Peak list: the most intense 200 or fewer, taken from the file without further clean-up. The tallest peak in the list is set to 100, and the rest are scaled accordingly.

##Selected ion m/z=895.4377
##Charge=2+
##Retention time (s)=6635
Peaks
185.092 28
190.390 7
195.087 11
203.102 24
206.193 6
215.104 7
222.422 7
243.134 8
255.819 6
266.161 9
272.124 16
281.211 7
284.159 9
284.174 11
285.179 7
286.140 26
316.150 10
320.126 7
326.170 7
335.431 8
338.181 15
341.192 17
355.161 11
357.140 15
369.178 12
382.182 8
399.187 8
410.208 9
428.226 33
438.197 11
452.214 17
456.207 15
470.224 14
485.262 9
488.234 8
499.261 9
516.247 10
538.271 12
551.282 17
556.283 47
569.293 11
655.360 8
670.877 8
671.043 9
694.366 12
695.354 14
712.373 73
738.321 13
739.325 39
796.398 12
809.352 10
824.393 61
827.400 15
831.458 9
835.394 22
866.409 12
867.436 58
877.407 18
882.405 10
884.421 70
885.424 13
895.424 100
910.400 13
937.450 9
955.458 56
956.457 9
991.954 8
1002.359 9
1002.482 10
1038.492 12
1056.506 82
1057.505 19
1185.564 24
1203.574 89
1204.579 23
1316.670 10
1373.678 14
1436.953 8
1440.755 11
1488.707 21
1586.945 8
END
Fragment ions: y2+ at 284.17 | y3+ at 341.19 | y4+ at 428.23 | y5+ at 499.26 | y6+ at 556.28 | y8+ at 712.37 | y9+ at 827.40 | y10+ at 884.42 | y11+ at 955.46 | y12+ at 1056.51 | y13+ at 1203.57 | y14+ at 1316.67 | y15+ at 1373.68 | y16+ at 1488.71 | b2+ at 203.10 | y2-H2O+ at 266.16 | y6-H2O+ at 538.27 | y8-H2O+ at 694.37 | y10-H2O+ at 866.41 | y11-H2O+ at 937.45 | y12-H2O+ at 1038.49 | y13-H2O+ at 1185.56 | b2-H2O+ at 185.09 | b3-H2O+ at 284.16 | b4-H2O+ at 399.19 | b5-H2O+ at 456.21 | b6-H2O+ at 569.29 | internal-GH at 195.09 | internal-VD at 215.10 | internal-VDG at 272.12 | internal-DGL at 286.14 | internal-TVD at 316.15 | y10+ iso1 at 885.42 | y11+ iso1 at 956.46 | y12+ iso1 at 1057.51 | y13+ iso1 at 1204.58
Candidate peptides:
  TTVDGLFTAGDGVGASGHK | near certain, 99%
Modifications: none
Chemical formula: C76H120N22O28
Precursor error: -1.9 ppm
Bonds covered: 15 of 18
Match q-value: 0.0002
Organism: Chlorobaculum tepidum
Measured neutral mass: 1788.861 Da
Specificity: one end was not made by the enzyme
Residues whose order the peaks leave open: G12-V13, H18-K19

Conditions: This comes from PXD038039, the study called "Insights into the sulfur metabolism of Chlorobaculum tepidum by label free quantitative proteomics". organism=Chlorobaculum tepidum TLS. Sample details: material: whole cell lysate; time: 20 hours post incubation. Proteins were cut into peptides with trypsin. Fragmentation by HCD.